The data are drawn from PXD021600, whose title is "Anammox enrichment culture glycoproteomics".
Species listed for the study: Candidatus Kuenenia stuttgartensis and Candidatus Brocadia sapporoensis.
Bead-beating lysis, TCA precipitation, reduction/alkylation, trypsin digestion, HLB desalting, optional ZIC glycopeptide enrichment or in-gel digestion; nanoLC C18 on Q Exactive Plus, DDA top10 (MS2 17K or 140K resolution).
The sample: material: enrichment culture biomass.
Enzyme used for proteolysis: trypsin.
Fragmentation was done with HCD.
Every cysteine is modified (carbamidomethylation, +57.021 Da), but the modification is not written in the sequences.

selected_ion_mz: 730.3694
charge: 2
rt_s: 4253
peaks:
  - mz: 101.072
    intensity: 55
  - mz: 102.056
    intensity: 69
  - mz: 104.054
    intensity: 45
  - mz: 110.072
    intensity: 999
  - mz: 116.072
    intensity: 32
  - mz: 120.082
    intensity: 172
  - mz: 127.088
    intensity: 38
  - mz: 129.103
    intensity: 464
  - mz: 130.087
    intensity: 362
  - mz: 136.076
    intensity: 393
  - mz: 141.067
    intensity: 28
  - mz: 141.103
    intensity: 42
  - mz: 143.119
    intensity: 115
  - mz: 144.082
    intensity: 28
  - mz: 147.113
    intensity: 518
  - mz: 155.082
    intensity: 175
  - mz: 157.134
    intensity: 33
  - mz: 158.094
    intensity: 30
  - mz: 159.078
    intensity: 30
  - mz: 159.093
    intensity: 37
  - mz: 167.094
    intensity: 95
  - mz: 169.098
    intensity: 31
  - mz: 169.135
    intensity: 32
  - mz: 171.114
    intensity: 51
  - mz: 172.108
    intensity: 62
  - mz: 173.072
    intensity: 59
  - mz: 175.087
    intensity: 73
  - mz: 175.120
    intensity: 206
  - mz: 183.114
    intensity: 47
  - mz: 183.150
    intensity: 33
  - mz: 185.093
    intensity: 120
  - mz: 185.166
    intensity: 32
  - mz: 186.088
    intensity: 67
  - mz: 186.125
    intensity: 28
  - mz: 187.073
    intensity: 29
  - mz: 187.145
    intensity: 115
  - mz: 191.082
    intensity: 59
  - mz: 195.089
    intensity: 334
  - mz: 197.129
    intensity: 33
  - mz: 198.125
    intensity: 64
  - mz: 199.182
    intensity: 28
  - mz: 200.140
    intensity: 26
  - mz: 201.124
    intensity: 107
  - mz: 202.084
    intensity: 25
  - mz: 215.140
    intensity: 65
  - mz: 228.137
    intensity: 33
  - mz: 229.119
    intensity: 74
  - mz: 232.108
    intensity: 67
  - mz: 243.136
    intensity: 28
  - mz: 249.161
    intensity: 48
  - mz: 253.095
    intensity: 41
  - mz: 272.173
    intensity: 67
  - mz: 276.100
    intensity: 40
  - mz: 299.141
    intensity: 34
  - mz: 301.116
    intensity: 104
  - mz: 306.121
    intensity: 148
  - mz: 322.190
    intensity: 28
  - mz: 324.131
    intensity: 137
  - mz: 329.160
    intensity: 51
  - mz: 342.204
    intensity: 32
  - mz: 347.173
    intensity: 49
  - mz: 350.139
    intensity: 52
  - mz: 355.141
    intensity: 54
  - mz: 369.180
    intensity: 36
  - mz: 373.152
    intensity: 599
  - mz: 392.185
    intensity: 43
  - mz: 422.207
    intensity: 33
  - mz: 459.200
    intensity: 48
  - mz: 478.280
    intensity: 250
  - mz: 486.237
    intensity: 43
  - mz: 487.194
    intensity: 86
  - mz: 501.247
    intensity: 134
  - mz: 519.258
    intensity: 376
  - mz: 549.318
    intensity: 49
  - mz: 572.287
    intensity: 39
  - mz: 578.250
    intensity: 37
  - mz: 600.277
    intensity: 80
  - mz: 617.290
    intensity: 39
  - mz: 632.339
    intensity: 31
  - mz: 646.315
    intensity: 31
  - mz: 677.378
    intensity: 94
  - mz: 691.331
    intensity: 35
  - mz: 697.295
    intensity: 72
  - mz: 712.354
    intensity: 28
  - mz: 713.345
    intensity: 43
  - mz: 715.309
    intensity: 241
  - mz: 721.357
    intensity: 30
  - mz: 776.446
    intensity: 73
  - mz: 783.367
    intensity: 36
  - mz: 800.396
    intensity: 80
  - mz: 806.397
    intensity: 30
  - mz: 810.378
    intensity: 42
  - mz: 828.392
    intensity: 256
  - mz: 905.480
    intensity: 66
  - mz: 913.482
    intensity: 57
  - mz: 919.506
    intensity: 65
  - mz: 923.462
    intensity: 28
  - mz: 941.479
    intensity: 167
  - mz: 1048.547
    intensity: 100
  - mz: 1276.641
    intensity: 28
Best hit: HGEYLDLLPGW[Dioxidation]K - fairly high, 90%
Chemical formula: C68H98N16O20
Precursor mass error: +6.8 ppm
Bond coverage: 9 of 11
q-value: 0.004
Peaks accounted for: 102.06 -> imm. E, 110.07 -> imm. H, 127.09 -> internal PG-CO, 129.10 -> y1-H2O+, 130.09 -> y1-NH3+, 136.08 -> imm. Y, 147.11 -> y1+, 155.08 -> internal PG, 159.08 -> internal GE-CO, 159.09 -> imm. W, 167.09 -> a2+, 187.07 -> internal GE, 195.09 -> b2+, 201.12 -> internal LD-CO, 229.12 -> internal LD, 276.10 -> internal GW[Dioxidation], 306.12 -> b3-H2O+, 324.13 -> b3+, 342.20 -> internal LDL, 347.17 -> y2-H2O+, 350.14 -> internal GEY, 373.15 -> internal PGW[Dioxidation], 392.19 -> internal YLD, 422.21 -> y3+, 459.20 -> a4+, 486.24 -> internal LPGW[Dioxidation], 487.19 -> b4+, 501.25 -> y4-H2O+, 519.26 -> y4+, 572.29 -> a5+, 600.28 -> b5+, 632.34 -> y5+, 697.30 -> b6-H2O+, 715.31 -> b6+, 721.36 -> p-H2O++, 800.40 -> a7+, 810.38 -> b7-H2O+, 828.39 -> b7+, 913.48 -> a8+, 923.46 -> b8-H2O+, 941.48 -> b8+